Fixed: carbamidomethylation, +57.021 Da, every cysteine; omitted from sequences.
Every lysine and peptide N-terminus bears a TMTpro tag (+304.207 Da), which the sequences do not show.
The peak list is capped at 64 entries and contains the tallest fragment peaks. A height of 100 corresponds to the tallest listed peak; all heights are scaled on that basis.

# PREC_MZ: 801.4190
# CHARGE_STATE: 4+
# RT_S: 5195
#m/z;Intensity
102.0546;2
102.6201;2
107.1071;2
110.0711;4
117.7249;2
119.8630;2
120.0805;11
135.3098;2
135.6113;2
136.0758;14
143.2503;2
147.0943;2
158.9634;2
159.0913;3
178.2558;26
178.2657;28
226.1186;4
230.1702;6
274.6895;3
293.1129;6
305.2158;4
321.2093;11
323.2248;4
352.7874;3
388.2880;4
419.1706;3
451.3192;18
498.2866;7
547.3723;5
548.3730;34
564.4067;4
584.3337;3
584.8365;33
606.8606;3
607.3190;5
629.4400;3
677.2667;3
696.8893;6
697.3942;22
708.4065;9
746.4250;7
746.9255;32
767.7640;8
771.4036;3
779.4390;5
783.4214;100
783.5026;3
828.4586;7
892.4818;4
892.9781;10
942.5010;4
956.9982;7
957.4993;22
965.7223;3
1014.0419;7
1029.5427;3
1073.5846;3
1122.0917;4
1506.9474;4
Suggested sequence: MQKGDPQVYEELFSYACPK
How sure: 90%
Modifications: only the fixed ones | Theoretical neutral mass: 3201.6660 Da | Mass error: -6.0 ppm | Share of listed intensity explained: 46% | Cleavages seen: 13 of 18 | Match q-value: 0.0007 | Species: Mus musculus | Precursor neutral mass: 3201.647 Da | Stretches of unproven order: M1-D5, P6-Q7
Peaks accounted for:
548.3730  y(2)
584.8365  b(5)^2
746.9255  b(8)^2
957.4993  b(11)^2
697.3942  b(7)^2
451.3192  y(1)
136.0758  imm Y
120.0805  imm F
892.9781  b(10)^2
708.4065  y(3)
1014.0419  b(12)^2
828.4586  b(9)^2
293.1129  int(YE)
779.4390  y(4)
305.2158  cleaved tag
226.1186  int(PQ)
942.5010  y(5)
1122.0917  b(14)-H2O^2
274.6895  y(2)^2
1029.5427  y(6)
102.0546  imm E

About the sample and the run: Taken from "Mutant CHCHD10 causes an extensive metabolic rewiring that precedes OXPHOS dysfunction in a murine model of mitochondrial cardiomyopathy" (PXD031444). The sample originates from Mus musculus. Protein digestion was performed with trypsin. Setup: Orbitrap Fusion Lumos, HCD.